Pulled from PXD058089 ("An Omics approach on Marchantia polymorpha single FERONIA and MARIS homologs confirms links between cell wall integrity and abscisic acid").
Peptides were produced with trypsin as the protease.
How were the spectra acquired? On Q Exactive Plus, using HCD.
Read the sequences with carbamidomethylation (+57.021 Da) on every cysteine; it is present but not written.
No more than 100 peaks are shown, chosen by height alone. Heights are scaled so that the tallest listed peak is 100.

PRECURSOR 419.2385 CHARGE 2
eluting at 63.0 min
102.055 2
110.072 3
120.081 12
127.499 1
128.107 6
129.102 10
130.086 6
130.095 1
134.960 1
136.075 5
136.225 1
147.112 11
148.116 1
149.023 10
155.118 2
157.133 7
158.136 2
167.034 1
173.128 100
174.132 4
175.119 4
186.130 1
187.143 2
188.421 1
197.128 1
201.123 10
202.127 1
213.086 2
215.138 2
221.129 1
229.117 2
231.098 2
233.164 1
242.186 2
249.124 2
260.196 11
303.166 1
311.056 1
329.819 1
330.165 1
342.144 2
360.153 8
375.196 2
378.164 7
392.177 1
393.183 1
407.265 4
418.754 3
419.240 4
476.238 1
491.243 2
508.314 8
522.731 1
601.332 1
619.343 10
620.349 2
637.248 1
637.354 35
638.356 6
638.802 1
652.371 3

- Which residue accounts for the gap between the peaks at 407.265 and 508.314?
  For a gap of 101.049, the match is threonine (T), with residue mass 101.048.

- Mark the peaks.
    147.112 y1 +K
  260.196 y2 +L
  407.265 y3 +F
  508.314 y4 +T
  637.354 y5 +E
  201.123 b2 +SI
  330.165 b3 +E
  129.102 y1-H2O
  130.086 y1-NH3
  242.186 y2-H2O
  619.343 y5-H2O
  173.128 a2
  419.240 prec++
  213.086 internal ET-H2O
  221.129 internal TF-CO
  231.098 internal ET
  249.124 internal TF
  360.153 internal ETF-H2O
  378.164 internal ETF
  102.055 imm. E
  120.081 imm. F
  148.116 y1 13C
  174.132 a2 13C
  202.127 b2 13C
  620.349 y5-H2O 13C
  638.356 y5 13C

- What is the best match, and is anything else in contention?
  SIETFLK [high, 98%]

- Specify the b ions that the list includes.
  b2 and b3.

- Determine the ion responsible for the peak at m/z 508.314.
  m/z 508.314 is identified as y4, representing the last 4 residues (TFLK), charge 1+.